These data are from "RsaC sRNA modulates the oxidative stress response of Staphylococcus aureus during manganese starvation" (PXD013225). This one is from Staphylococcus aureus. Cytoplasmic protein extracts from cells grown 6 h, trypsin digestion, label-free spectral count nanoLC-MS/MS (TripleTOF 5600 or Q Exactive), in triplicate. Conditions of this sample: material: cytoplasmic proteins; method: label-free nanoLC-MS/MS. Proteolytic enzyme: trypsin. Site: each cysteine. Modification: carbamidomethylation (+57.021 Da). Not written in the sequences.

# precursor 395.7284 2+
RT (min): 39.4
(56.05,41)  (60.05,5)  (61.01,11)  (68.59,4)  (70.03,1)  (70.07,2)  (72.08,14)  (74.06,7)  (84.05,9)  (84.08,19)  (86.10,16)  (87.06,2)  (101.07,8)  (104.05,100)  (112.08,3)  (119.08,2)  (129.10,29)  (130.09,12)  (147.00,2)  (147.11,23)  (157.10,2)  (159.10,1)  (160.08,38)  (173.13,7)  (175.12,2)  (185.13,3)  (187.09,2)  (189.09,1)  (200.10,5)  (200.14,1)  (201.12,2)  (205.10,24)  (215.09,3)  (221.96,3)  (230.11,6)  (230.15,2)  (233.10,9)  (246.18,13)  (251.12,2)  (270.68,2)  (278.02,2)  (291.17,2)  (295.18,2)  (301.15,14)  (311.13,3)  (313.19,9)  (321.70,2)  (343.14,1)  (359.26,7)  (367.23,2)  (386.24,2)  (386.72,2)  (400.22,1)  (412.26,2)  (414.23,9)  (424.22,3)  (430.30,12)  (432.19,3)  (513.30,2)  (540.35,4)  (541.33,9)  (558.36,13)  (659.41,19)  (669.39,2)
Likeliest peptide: MTQALVK (0.99)
Molecular formula: C34H63N9O10S | Precursor mass error: +0.5 ppm | Intensity explained: 71% | Observed mass: 789.442 Da | Residues the ladder does not order: none
Assignments: {"immonium M": 104.05, "y1-H2O+": 129.10, "a2+": 205.10, "y1+": 147.11, "immonium K-NH3": 84.08, "y6+": 659.41, "immonium L/I": 86.10, "immonium V": 72.08, "internal TQA": 301.15, "y2+": 246.18, "y5+": 558.36, "y1-NH3+": 130.09, "y4+": 430.30, "b2+": 233.10, "immonium Q-NH3": 84.05, "internal QAL": 313.19, "y5-NH3+": 541.33, "internal TQAL": 414.23, "immonium Q": 101.07, "y3+": 359.26, "immonium T": 74.06, "internal TQ": 230.11, "internal QA": 200.10, "internal AL": 185.13, "b2-H2O+": 215.09, "b4+": 432.19, "p-H2O++": 386.72, "internal QALV": 412.26, "y6-NH3++": 321.70, "b3-H2O+": 343.14}